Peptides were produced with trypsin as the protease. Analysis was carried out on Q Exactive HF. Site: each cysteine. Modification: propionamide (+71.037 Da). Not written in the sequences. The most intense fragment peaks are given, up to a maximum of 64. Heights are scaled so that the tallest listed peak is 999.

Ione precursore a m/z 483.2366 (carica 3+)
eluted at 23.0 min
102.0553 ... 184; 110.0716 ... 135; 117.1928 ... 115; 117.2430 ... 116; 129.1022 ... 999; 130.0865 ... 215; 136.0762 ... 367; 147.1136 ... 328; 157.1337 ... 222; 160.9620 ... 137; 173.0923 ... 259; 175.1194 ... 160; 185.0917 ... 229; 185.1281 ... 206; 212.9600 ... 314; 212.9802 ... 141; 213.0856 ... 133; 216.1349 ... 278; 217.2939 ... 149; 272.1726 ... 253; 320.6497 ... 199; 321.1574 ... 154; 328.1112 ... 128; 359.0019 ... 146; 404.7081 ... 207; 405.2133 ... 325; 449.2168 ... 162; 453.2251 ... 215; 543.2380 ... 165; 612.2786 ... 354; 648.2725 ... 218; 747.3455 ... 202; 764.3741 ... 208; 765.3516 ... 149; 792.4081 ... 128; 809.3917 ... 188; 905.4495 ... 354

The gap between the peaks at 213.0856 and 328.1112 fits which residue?
gap=115.0256; residue=aspartate (D); residue mass=115.0269

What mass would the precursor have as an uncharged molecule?
From (m/z − 1.00728) × 3 we get 1446.688 Da.

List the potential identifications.
PDDSKPPVYGACK (99%)

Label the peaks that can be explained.
129.1022 is y1-H2O, 136.0762 is Imm-Y, 905.4495 is y8, 612.2786 is y5, 147.1136 is y1, 185.0917 is a2, 130.0865 is y1-NH3, 453.2251 is y8++, 404.7081 is y7++, 320.6497 is b6++, 543.2380 is b5, 449.2168 is y4, 321.1574 is y2, 213.0856 is b2, 328.1112 is b3

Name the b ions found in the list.
b2, b3, b5 and b6.

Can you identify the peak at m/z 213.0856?
m/z 213.0856 is labelled b2, which refers to the first 2 residues (PD), charge 1+.

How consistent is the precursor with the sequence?
The calculated m/z comes out at 483.2344, for an error of +4.6 ppm.